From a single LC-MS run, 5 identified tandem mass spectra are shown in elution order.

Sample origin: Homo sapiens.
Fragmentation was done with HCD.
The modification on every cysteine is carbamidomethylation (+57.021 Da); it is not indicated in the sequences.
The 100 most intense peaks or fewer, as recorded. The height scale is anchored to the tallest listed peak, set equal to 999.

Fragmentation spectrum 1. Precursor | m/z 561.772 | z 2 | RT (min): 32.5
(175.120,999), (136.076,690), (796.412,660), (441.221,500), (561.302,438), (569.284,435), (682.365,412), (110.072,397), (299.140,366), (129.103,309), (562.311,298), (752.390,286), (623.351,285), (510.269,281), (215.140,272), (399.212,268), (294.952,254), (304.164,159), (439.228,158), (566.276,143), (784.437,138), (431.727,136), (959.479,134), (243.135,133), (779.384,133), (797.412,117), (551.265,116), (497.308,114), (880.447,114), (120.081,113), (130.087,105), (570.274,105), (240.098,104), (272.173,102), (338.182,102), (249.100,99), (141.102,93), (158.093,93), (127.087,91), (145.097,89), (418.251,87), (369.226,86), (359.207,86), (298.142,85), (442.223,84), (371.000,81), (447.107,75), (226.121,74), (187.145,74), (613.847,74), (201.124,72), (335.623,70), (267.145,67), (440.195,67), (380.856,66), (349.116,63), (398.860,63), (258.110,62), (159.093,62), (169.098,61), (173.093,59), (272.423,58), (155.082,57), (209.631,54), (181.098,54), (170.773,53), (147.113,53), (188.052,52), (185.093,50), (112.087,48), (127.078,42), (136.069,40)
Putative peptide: YYNLQHER (prob. 99%)
Order not shown by the fragments: none
Peak labels:
* 175.120 = y1
* 304.164 = y2
* 441.221 = y3
* 569.284 = y4
* 682.365 = y5
* 796.412 = y6
* 959.479 = y7
* 158.093 = y1-NH3
* 551.265 = y4-H2O
* 779.384 = y6-NH3
* 299.140 = a2
* 110.072 = H immonium
* 112.087 = R-NH3 immonium
* 136.076 = Y immonium
* 442.223 = y3 iso1
* 797.412 = y6 iso1

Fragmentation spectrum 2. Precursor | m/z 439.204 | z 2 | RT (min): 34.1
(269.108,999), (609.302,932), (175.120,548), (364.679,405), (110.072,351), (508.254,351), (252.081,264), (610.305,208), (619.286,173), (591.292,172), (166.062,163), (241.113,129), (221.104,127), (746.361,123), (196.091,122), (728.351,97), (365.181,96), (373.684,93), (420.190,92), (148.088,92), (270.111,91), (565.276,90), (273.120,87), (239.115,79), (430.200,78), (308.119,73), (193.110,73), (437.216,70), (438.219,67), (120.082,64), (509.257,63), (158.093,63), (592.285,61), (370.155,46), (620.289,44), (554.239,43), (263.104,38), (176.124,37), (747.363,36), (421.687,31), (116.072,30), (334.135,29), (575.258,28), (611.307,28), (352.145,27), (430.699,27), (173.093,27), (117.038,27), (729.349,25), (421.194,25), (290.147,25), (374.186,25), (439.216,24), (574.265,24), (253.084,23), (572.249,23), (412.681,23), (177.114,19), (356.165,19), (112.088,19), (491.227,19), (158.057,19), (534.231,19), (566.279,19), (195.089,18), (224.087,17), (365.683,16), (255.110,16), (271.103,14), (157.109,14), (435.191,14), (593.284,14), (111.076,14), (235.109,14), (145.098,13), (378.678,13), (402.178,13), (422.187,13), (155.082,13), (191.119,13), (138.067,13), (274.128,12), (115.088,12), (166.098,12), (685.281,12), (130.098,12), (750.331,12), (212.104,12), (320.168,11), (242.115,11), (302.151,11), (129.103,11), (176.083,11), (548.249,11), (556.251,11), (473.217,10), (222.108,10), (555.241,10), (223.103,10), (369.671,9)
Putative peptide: MHTAFDR (prob. 99%)
Order not shown by the fragments: none
Peak labels:
* 175.120 = y1
* 290.147 = y2
* 437.216 = y3
* 508.254 = y4
* 609.302 = y5
* 746.361 = y6
* 373.684 = y6 2+
* 269.108 = b2
* 370.155 = b3
* 352.145 = b6 2+
* 157.109 = y1-H2O
* 158.093 = y1-NH3
* 273.120 = y2-NH3
* 420.190 = y3-NH3
* 491.227 = y4-NH3
* 591.292 = y5-H2O
* 728.351 = y6-H2O
* 364.679 = y6-H2O 2+
* 685.281 = b6-H2O
* 241.113 = a2
* 430.200 = p-H2O 2+
* 145.098 = int TA-CO
* 155.082 = int TA-H2O
* 173.093 = int TA
* 221.104 = int HT-H2O
* 235.109 = int FD-CO
* 239.115 = int HT
* 263.104 = int FD
* 435.191 = int TAFD
* 110.072 = H immonium
* 112.088 = R-NH3 immonium
* 120.082 = F immonium
* 111.076 = H immonium iso1
* 176.124 = y1 iso1
* 222.108 = int HT-H2O iso1
* 242.115 = a2 iso1
* 270.111 = b2 iso1
* 365.181 = y6-H2O 2+ iso1
* 365.683 = y6-H2O 2+ iso2
* 374.186 = y6 2+ iso1
* 421.194 = y3-NH3 iso1
* 430.699 = p-H2O 2+ iso1
* 509.257 = y4 iso1
* 610.305 = y5 iso1
* 611.307 = y5 iso2
* 729.349 = y6-H2O iso1
* 747.363 = y6 iso1

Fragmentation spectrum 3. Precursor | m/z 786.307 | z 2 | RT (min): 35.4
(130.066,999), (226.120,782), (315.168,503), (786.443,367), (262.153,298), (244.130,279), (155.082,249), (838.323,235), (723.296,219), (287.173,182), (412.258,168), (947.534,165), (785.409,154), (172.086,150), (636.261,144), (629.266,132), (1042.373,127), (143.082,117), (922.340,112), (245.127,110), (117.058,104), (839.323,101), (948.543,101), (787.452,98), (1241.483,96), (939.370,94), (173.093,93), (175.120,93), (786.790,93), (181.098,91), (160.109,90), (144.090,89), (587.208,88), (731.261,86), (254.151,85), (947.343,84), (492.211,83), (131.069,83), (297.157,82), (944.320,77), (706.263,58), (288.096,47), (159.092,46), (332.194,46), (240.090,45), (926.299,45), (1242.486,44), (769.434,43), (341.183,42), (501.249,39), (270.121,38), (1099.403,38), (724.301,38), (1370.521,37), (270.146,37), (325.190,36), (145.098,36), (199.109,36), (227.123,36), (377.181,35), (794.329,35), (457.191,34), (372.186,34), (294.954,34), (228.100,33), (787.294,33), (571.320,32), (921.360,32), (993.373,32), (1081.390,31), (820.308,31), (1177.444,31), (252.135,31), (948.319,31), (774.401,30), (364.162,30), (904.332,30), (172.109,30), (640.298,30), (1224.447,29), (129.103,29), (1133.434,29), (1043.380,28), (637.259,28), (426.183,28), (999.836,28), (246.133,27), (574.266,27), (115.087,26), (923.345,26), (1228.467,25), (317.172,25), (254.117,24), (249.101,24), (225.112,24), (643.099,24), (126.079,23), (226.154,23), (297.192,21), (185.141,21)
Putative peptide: [Carbamyl]-TAAWCTDSGSDDSR (prob. 99%)
Order not shown by the fragments: T1-W4
Peak labels:
* 175.120 = y1
* 262.153 = y2
* 377.181 = y3
* 492.211 = y4
* 636.261 = y6
* 723.296 = y7
* 838.323 = y8
* 939.370 = y9
* 1099.403 = y10
* 993.373 = b9
* 245.127 = y2-NH3
* 706.263 = y7-NH3
* 820.308 = y8-H2O
* 921.360 = y9-H2O
* 922.340 = y9-NH3
* 1081.390 = y10-H2O
* 1177.444 = b11-H2O
* 159.092 = W immonium
* 246.133 = y2-NH3 iso1
* 637.259 = y6 iso1
* 724.301 = y7 iso1
* 839.323 = y8 iso1
* 923.345 = y9-NH3 iso1

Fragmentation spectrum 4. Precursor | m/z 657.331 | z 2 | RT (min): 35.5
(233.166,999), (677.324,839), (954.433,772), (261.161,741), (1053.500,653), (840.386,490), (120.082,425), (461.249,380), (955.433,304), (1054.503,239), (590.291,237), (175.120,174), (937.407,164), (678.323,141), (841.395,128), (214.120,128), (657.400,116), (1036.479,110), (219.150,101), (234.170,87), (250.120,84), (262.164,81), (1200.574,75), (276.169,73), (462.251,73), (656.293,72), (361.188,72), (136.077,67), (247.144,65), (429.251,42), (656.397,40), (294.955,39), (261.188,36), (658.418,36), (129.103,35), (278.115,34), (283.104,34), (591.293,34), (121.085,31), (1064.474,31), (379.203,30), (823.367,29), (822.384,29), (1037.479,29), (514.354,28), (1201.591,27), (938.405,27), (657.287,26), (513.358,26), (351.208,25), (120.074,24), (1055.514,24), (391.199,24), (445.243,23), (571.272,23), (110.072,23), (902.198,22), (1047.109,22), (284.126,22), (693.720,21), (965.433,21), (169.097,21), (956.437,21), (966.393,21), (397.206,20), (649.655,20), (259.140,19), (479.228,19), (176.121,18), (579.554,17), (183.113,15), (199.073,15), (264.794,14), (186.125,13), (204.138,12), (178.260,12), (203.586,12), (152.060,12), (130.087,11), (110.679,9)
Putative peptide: IFVNYSEGQTR (prob. 99%)
Order not shown by the fragments: G8-Q9
Peak labels:
* 175.120 = y1
* 276.169 = y2
* 461.249 = y4
* 590.291 = y5
* 677.324 = y6
* 840.386 = y7
* 954.433 = y8
* 1053.500 = y9
* 1200.574 = y10
* 261.161 = b2
* 259.140 = y2-NH3
* 822.384 = y7-H2O
* 823.367 = y7-NH3
* 937.407 = y8-NH3
* 1036.479 = y9-NH3
* 233.166 = a2
* 186.125 = int VN-CO
* 214.120 = int VN
* 219.150 = int FV-CO
* 247.144 = int FV
* 250.120 = int NY-CO
* 278.115 = int NY
* 361.188 = int FVN
* 120.082 = F immonium
* 136.077 = Y immonium
* 121.085 = F immonium iso1
* 176.121 = y1 iso1
* 234.170 = a2 iso1
* 262.164 = b2 iso1
* 462.251 = y4 iso1
* 591.293 = y5 iso1
* 678.323 = y6 iso1
* 841.395 = y7 iso1
* 938.405 = y8-NH3 iso1
* 955.433 = y8 iso1
* 956.437 = y8 iso2
* 1037.479 = y9-NH3 iso1
* 1054.503 = y9 iso1
* 1055.514 = y9 iso2

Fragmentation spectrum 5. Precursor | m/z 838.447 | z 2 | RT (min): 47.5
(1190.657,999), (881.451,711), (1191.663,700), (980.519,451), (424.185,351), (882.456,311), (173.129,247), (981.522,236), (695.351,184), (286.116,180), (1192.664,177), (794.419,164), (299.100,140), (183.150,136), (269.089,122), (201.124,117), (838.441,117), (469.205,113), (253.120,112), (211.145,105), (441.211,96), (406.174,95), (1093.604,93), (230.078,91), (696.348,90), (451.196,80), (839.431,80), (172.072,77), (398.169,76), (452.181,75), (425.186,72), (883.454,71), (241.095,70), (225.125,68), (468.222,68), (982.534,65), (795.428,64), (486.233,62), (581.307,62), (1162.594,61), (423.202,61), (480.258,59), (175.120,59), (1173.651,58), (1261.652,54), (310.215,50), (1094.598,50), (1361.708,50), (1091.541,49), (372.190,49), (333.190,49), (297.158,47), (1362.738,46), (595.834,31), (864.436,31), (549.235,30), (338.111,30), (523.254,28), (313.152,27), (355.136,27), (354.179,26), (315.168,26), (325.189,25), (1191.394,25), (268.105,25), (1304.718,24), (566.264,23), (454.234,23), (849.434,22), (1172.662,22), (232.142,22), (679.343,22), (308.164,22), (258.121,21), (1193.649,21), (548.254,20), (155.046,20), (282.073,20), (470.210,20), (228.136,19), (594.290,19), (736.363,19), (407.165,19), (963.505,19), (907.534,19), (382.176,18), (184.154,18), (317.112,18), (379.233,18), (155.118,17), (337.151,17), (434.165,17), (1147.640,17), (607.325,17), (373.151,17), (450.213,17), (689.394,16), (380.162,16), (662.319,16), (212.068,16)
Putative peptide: SINGNPIVSVNTFTGR (prob. 99%)
Order not shown by the fragments: S1-I2
Peak labels:
* 175.120 = y1
* 232.142 = y2
* 333.190 = y3
* 480.258 = y4
* 581.307 = y5
* 695.351 = y6
* 794.419 = y7
* 881.451 = y8
* 980.519 = y9
* 1093.604 = y10
* 1190.657 = y11
* 595.834 = y11 2+
* 201.124 = b2
* 315.168 = b3
* 372.190 = b4
* 486.233 = b5
* 297.158 = b3-H2O
* 354.179 = b4-H2O
* 468.222 = b5-H2O
* 469.205 = b5-NH3
* 566.264 = b6-NH3
* 679.343 = b7-NH3
* 173.129 = a2
* 838.441 = p 2+
* 172.072 = int NG
* 183.150 = int PI-CO
* 211.145 = int PI
* 228.136 = int IN
* 286.116 = int NGN
* 310.215 = int PIV
* 325.189 = int NPI
* 184.154 = int PI-CO iso1
* 470.210 = b5-NH3 iso1
* 795.428 = y7 iso1
* 882.456 = y8 iso1
* 883.454 = y8 iso2
* 981.522 = y9 iso1
* 982.534 = y9 iso2
* 1094.598 = y10 iso1
* 1191.663 = y11 iso1
* 1192.664 = y11 iso2